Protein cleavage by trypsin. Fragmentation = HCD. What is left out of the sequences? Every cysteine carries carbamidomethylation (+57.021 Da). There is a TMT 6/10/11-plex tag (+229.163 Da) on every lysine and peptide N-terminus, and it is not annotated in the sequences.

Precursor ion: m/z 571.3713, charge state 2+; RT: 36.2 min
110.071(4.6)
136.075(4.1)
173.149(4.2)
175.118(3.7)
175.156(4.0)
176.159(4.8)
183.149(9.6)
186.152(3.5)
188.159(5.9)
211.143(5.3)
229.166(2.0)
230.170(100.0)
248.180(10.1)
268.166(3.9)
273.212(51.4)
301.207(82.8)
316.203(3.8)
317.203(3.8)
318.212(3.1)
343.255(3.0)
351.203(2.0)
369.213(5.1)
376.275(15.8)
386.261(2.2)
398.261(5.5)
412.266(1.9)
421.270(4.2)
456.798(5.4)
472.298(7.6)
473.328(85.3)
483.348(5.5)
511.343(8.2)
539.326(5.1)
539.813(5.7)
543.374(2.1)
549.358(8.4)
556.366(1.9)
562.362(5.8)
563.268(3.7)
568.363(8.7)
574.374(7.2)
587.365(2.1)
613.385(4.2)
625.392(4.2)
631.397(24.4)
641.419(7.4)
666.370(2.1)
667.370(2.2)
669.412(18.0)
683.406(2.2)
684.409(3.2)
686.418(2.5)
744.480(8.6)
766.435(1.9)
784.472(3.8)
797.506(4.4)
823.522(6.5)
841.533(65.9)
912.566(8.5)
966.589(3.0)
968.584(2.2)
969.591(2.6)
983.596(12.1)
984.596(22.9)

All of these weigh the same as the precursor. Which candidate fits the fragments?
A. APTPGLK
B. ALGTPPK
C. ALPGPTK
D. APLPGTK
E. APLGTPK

E
Per candidate, the matched b and y ions number 6 for A, 6 for B, 9 for C, 9 for D and 13 for E.

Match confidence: high
Peak labels:
internal-PL-CO 183.15
internal-PL 211.14
cleaved tag 230.17
internal-PLG 268.17
a1 273.21
b1 301.21
y4^2 316.20
internal-PLGT 369.21
y1 376.28
b2 398.26
y6-H2O^2 412.27
y6^2 421.27
y2 473.33
a3 483.35
b3 511.34
y3-H2O 556.37
parent-H2O^2 562.36
b4 568.36
y3 574.37
y4-H2O 613.39
y4 631.40
a5 641.42
b5 669.41
y5 744.48
y6-H2O 823.52
y6 841.53